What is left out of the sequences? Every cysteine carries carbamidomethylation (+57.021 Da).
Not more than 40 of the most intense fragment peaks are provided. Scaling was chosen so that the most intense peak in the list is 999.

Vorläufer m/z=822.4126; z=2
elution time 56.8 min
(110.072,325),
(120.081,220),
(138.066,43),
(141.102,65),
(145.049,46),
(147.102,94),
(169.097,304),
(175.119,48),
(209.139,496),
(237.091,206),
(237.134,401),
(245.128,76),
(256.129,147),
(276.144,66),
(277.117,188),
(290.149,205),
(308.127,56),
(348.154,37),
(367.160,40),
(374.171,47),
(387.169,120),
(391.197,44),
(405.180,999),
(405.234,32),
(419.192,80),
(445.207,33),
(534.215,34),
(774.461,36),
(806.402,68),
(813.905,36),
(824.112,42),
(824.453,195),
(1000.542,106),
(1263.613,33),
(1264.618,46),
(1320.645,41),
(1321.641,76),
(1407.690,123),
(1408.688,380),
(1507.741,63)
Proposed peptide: HVSGPASELATQGFSR
Confidence: 90%
Mods: none
Formula: C70H110N22O24
Precursor mass error: +2.6 ppm
Share of listed intensity explained: 36%
Backbone bonds with an ion: 4 of 15
Precursor neutral mass: 1642.811 Da
Ion assignments:
ion	m/z
y1	175.119
y12	1263.613
y13	1320.645
y14	1407.690
b2	237.134
y2-NH3	245.128
b8-H2O++	374.171
a2	209.139
parent-NH3++	813.905
PAS internal	256.129
imm. H	110.072
imm. F	120.081
y12 iso1	1264.618

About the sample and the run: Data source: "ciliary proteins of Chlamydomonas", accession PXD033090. The sample was sourced from Chlamydomonas reinhardtii. Sample conditions: strain: 21gr (CC-1690, mt+); genotype: wild type; material: cilia. Cleaved with trypsin. The peptide ions were fragmented by HCD; the mass spectrometer was Q Exactive HF.